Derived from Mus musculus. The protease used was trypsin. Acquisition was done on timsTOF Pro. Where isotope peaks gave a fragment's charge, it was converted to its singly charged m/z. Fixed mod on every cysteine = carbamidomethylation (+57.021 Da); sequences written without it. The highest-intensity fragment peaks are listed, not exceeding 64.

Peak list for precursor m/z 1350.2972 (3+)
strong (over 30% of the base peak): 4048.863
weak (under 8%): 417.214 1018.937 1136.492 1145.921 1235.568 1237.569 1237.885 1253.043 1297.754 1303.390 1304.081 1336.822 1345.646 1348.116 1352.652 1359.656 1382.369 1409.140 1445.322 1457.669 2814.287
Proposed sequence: YASICQQN[Deamidated]GIVPIVEPEILPDGDHDLSCCQYVTEK (low)
Neutral mass: 4047.870 Da
What each peak is:
4048.863 prec
2814.287 y24
1235.568 b11
1136.492 b10
417.214 b4-H2O
1253.043 y21^2
1018.937 y17^2